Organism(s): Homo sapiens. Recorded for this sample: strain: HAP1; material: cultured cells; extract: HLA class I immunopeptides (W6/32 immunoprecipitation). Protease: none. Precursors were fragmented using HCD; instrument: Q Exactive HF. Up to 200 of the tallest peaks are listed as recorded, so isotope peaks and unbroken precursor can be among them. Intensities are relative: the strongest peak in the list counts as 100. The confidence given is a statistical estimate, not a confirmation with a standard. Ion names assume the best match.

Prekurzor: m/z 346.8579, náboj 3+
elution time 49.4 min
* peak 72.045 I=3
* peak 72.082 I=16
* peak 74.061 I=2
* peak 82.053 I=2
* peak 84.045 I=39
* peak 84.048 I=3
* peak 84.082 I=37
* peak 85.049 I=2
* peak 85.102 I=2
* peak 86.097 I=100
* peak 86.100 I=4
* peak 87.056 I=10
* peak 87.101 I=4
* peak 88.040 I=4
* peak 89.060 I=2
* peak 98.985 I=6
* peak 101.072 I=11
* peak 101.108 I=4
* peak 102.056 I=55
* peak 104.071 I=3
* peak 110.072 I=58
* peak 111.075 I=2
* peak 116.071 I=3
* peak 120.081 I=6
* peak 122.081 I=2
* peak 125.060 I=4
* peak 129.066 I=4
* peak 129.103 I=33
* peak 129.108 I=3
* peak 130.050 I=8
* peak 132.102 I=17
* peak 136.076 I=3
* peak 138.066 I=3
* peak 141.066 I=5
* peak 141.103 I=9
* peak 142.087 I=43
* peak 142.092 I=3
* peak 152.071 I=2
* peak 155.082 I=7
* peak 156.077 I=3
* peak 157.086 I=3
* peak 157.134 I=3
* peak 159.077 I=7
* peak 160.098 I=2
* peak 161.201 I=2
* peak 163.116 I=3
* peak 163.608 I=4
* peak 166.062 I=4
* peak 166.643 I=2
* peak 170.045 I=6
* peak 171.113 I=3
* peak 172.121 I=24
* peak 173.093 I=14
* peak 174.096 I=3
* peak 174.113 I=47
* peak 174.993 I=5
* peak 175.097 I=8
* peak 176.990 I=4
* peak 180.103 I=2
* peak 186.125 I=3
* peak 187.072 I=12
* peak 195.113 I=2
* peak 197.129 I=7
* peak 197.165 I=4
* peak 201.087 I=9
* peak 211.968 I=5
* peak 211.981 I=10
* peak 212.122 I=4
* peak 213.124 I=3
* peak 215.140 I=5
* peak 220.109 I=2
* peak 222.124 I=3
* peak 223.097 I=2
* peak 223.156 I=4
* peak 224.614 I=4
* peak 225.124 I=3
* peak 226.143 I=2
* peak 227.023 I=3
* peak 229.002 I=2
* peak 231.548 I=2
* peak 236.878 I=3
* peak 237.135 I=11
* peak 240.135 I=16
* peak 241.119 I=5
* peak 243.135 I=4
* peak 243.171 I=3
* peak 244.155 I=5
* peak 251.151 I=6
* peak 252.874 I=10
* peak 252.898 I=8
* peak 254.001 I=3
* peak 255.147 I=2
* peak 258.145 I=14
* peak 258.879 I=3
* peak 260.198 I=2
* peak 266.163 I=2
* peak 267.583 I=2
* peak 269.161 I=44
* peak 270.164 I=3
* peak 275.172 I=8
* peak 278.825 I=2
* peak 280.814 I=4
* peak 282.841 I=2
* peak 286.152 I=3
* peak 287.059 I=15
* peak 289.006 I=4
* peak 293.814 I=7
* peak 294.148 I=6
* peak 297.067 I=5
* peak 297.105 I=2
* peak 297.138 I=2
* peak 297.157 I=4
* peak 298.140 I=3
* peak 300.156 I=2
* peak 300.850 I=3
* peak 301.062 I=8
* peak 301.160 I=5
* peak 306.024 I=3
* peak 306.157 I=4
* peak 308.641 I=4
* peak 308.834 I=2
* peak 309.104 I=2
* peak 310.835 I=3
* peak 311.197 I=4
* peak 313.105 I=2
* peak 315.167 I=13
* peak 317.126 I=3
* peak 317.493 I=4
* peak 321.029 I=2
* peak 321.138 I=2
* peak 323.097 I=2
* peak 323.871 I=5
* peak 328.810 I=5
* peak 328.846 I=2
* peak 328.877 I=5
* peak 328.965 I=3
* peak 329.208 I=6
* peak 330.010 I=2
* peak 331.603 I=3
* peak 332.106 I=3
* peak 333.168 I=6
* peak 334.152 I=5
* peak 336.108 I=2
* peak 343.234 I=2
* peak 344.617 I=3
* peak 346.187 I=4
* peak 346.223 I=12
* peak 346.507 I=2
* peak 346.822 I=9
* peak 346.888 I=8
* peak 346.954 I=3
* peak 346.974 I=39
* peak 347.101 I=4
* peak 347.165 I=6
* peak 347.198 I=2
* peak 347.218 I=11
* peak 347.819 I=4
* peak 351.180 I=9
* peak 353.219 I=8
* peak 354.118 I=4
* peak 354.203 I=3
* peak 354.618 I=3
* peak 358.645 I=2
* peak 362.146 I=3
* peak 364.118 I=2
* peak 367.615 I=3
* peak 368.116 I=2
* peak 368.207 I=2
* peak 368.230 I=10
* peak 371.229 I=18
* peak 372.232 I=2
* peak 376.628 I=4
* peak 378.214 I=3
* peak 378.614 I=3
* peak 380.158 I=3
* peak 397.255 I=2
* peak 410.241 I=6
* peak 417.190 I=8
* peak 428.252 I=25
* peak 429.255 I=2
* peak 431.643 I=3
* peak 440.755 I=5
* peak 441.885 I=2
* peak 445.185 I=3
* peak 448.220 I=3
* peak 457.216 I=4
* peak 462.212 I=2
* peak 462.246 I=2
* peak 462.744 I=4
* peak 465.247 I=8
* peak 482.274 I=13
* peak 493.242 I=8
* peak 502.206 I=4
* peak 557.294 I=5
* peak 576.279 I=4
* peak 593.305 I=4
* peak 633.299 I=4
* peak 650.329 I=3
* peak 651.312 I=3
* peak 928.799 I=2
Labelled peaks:
- 72.082: immonium V
- 84.045: immonium E-H2O
- 84.082: immonium K-NH3
- 85.049: immonium E-H2O isotope
- 86.097: immonium L/I
- 87.056: immonium N
- 87.101: immonium L/I isotope
- 101.108: a1
- 102.056: immonium E
- 110.072: immonium H
- 111.075: immonium H isotope
- 132.102: y1
- 240.135: b2-H2O
- 241.119: b2-NH3
- 251.151: y2-H2O
- 258.145: b2
- 269.161: y2
- 270.164: y2 isotope
- 297.157: y5-H2O²⁺
- 300.156: int EIG
- 343.234: a3
- 351.180: int NVH
- 353.219: b3-H2O
- 354.203: b3-NH3
- 368.230: y3
- 371.229: b3
- 372.232: b3 isotope
- 410.241: b4-H2O
- 428.252: b4
- 429.255: b4 isotope
- 465.247: y4-NH3
- 482.274: y4
- 557.294: b5
- 593.305: y5-H2O
- 650.329: y6-H2O
- 651.312: y6-NH3
Top candidate: KEIGENVHI [99%]
Elemental formula: C45H75N13O15
Share of listed intensity explained: 39%
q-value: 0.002
Taxon: Homo sapiens
Observed mass: 1037.552 Da
Residues whose order the peaks leave open: K1-E2